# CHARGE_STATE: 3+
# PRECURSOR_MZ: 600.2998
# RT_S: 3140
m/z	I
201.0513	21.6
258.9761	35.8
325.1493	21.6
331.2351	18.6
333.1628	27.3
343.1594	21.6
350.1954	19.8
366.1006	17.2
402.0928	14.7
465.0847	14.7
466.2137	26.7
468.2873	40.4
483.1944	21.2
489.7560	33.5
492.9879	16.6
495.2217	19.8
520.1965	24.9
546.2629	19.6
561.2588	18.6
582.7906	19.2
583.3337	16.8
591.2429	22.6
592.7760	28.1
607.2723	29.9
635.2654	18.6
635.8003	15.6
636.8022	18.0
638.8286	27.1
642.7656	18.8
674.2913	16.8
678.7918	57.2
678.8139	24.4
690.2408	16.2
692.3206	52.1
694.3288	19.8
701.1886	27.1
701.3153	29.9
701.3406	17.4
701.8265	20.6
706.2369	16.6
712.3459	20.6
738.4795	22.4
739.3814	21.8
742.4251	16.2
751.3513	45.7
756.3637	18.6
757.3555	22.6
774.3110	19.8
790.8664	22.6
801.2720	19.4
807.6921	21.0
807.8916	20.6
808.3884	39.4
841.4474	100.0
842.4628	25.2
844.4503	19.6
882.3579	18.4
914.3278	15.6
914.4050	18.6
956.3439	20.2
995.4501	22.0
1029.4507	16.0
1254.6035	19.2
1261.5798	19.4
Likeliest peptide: ALNVEMYHEIMHALK
Chance of being right: 60%
Lower-ranked matches: another sequence or form 40%
Observed mass: 1797.878 Da
Identified fragments: 331.2351 [y3], 468.2873 [y4], 841.4474 [y7], 489.7560 [y8²⁺], 636.8022 [y10²⁺], 701.3406 [y11²⁺], 807.8916 [y13²⁺], 1254.6035 [y10-H2O], 692.3206 [y11-H2O²⁺], 808.3884 [y13²⁺ M+1]

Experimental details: Sample details: organism: Macaca fascicularis; material: sperm. Digestion of the proteins employed trypsin. Recorded on timsTOF Pro.